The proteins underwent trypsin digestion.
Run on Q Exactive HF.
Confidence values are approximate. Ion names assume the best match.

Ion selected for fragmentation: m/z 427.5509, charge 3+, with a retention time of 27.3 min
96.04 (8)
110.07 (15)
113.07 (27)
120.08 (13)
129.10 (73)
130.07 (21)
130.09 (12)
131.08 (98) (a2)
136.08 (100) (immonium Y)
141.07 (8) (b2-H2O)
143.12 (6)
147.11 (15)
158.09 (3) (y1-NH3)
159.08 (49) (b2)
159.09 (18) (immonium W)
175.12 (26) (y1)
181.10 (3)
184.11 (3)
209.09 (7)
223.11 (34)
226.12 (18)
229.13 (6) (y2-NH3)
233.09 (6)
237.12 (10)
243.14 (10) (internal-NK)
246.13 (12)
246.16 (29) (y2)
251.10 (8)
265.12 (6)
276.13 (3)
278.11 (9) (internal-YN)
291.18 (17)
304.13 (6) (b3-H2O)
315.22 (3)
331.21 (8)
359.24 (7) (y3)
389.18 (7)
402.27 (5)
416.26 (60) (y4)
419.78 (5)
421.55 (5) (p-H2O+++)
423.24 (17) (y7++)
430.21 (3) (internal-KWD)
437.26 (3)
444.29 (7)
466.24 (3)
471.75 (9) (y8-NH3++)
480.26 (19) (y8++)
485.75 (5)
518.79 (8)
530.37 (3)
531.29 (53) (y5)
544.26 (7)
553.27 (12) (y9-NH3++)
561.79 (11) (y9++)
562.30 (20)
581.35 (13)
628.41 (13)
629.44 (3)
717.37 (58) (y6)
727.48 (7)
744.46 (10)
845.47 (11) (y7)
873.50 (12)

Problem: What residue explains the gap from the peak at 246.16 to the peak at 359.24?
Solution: The gap comes to 113.08. The residue that fits is leucine or isoleucine (L/I), residue mass 113.08.

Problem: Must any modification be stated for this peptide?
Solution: No modifications to list.

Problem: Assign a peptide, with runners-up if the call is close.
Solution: GTYNKWDGIAR
Confidence: 0.99
Probably mixed in: SASYEDVKAAIK (3+), giving y1 147.11, y4 402.27, y5 530.37, y6 629.44, y7 744.46, y8 873.50